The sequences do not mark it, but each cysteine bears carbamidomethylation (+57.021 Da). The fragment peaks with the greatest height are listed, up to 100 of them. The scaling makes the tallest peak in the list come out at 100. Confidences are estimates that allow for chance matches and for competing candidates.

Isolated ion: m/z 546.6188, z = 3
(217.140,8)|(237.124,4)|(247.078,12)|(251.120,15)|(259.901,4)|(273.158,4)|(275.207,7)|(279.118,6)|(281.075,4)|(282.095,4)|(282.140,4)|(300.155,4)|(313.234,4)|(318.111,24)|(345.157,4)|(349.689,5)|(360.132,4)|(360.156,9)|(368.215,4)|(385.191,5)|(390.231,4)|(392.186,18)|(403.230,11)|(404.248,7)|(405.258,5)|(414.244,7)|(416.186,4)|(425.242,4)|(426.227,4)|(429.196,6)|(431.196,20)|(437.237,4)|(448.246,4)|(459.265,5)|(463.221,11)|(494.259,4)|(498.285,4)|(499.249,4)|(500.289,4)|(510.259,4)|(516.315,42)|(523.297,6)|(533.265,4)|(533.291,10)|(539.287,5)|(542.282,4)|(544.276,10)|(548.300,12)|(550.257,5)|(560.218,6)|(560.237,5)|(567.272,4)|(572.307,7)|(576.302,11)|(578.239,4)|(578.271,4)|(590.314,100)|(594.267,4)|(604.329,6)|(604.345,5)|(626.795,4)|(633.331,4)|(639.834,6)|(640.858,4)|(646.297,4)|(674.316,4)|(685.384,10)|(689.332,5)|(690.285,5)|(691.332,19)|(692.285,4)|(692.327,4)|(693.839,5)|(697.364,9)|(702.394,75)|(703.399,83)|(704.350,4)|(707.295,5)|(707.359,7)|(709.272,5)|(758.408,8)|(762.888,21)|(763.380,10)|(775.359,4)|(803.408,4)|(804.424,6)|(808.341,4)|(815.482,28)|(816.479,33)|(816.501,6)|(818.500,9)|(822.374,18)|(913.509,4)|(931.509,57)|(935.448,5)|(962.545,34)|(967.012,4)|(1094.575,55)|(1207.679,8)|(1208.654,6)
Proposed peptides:
#1 IMDAIYDLLGEEKK | 99%
Elemental formula: C73H120N16O24S
Precursor mass error: -2.2 ppm
Share of listed intensity explained: 49%
Bonds covered: 12 of 13
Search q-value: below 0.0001
Neutral mass: 1636.835 Da
Ions assigned:
590.31	y5
703.40	y6
931.51	y8
1094.58	y9
816.48	y7
318.11	int MDA
762.89	y13++
431.20	b4
822.37	b7
463.22	int DAIY
685.38	y6-H2O
533.29	y4
544.28	b5
697.36	y12++
360.16	b3
1207.68	y10
217.14	a2
404.25	y3
572.31	y5-H2O
275.21	y2
604.33	y10++
429.20	int LGEE
539.29	y9-NH3++
689.33	b6-H2O
935.45	b8
913.51	y8-H2O
300.16	int DAI
Probable second peptide in the scan: MFIWLVER [z=2] - b2 279.12, y3 403.23, y4 516.32, y5 702.39, y6 815.48, y7 962.55

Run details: Origin (species): Adineta vaga. Sample conditions: material: whole animal soluble protein extract. The digesting enzyme was trypsin. MS/MS acquired on timsTOF Pro.